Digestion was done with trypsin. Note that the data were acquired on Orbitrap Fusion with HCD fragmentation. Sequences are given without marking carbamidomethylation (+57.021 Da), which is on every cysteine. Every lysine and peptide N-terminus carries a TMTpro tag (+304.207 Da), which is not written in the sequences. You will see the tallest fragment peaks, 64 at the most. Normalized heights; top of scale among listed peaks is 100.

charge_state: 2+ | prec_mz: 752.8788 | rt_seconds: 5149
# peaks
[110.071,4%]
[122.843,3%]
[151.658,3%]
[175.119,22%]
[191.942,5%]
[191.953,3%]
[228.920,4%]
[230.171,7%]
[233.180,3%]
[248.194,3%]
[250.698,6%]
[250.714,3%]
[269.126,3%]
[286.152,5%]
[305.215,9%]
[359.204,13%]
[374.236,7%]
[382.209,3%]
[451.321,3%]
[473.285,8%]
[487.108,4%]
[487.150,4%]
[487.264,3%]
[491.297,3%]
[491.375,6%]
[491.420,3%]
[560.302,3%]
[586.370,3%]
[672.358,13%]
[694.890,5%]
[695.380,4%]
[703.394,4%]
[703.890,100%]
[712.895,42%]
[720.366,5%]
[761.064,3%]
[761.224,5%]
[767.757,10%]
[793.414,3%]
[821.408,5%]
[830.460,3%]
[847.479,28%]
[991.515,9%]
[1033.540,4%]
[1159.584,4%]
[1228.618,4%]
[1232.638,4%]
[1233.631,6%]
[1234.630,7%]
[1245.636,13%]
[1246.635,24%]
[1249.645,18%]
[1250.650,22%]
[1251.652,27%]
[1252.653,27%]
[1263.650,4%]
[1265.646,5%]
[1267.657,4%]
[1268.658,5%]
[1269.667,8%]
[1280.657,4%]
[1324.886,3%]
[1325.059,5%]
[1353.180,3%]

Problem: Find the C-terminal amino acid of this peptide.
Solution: Residue: arginine (R).

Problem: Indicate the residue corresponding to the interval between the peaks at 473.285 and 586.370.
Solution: Spacing 113.085 -> leucine or isoleucine (L/I), residue mass 113.084.

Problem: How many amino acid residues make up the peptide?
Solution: The peptide has 10 residues.

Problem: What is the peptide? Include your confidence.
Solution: {"S[Phospho]ADNFIGIQR": "99%"}

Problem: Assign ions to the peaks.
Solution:
- y1, 175.12
- y2-NH3, 286.15
- cleaved tag, 305.22
- y4, 473.29
- b3-H3PO4, 560.30
- y5, 586.37
- precursor-H3PO4^2, 703.89
- b5-H3PO4, 821.41
- y7-NH3, 830.46
- y7, 847.48
- b7-H3PO4, 991.52
- y9, 1033.54

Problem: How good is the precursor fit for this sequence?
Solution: The error is +1.5 ppm, given a calculated m/z of 752.8777.

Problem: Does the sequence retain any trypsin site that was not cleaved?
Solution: No.

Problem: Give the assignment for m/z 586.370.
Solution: Identity of m/z 586.370: y5 - the last 5 residues (IGIQR), charge 1+.

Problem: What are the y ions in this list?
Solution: y1, y4, y5, y7 and y9.